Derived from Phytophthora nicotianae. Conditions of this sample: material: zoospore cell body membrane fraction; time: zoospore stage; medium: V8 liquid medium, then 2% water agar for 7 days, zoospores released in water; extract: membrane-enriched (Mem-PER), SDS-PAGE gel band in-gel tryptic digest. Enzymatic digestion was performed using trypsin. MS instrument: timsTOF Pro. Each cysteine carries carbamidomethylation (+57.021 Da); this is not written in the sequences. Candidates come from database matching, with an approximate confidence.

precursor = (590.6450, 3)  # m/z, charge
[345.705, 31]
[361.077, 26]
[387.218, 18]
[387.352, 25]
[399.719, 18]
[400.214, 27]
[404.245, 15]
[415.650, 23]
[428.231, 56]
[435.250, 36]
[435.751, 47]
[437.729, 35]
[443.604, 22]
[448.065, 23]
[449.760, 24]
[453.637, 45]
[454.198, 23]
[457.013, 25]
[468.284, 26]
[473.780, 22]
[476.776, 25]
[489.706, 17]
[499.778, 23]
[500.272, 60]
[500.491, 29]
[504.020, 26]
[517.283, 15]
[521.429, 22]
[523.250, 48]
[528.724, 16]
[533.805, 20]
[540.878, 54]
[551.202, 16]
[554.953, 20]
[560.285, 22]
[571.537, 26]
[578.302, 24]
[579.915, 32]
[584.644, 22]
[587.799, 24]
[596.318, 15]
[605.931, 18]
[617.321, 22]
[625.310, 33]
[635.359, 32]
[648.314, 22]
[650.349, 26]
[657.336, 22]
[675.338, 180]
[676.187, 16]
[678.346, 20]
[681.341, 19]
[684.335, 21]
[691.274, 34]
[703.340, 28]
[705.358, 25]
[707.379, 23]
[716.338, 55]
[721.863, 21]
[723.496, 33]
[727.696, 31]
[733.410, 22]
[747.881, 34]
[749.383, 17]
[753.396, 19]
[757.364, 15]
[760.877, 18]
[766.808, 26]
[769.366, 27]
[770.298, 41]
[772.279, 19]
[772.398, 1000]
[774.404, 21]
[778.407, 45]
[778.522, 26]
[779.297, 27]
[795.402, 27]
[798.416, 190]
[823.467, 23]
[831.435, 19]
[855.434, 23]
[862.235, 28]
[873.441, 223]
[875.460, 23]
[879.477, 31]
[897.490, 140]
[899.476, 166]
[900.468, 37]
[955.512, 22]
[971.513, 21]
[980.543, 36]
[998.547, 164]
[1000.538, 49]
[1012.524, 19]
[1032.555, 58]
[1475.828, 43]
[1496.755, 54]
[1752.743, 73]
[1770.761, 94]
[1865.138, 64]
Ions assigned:
  675.338 y6
  772.398 y7 +P
  873.441 y8 +T
  747.881 y13 2+
  635.359 b5
  798.416 b6 +Y
  399.719 b6 2+
  897.490 b7 +V
  998.547 b8 +T
  499.778 b8 2+
  1496.755 b13
  657.336 y6-H2O
  855.434 y8-H2O
  879.477 b7-H2O
  980.543 b8-H2O
  584.644 precursor-H2O 3+
Candidate: FKVPYYVTPGSEQVR
Certainty: confident, 99%
Other contenders: none in contention
Formula: C83H124N20O23
Theoretical neutral mass: 1768.9148 Da
Precursor error: -0.9 ppm
Share of listed intensity explained: 46%
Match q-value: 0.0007
Neutral mass: 1768.913 Da